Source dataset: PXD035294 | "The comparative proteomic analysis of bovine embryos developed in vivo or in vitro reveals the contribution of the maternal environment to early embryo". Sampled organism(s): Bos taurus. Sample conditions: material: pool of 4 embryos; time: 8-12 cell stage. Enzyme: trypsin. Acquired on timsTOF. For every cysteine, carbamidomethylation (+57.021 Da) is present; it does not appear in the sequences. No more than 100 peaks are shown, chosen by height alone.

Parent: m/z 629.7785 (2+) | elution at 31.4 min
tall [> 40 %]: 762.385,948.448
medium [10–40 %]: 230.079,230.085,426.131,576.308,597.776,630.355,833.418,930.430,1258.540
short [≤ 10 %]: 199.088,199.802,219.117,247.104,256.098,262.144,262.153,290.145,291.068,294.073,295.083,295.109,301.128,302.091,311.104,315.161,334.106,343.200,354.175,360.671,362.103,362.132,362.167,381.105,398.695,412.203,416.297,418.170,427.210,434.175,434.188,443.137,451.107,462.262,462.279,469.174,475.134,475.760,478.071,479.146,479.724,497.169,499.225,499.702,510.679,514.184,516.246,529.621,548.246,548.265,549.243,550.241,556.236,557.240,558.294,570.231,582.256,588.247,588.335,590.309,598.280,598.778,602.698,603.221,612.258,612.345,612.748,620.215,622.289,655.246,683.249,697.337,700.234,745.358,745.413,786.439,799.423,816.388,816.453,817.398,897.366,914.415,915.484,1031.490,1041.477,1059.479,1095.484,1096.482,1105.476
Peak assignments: {"262.153": "y2", "462.262": "y4", "576.308": "y5", "762.385": "y6", "833.418": "y7", "948.448": "y8", "1095.484": "y9", "548.246": "y9^2", "311.104": "b2", "426.131": "b3", "497.169": "b4", "683.249": "b5", "558.294": "y5-18", "745.358": "y6-17", "816.388": "y7-17", "930.430": "y8-18", "1031.490": "y9-64", "516.246": "y9-64^2", "247.104": "b2-64", "362.132": "b3-64", "469.174": "a4", "597.776": "parent-64^2", "1258.540": "parent", "301.128": "WN internal", "334.106": "M[Oxidation]DA internal", "598.280": "parent-64^2 isotope", "598.778": "parent-64^2 2nd isotope", "817.398": "y7-17 isotope", "1096.482": "y9 isotope"}
Proposed peptides:
* YM[Oxidation]DAWNTVSR (prob. 0.99)
Modifications: oxidation on M2; Error: -1.9 ppm; Cleavages seen: 7 of 9; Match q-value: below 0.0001; Neutral mass: 1257.542 Da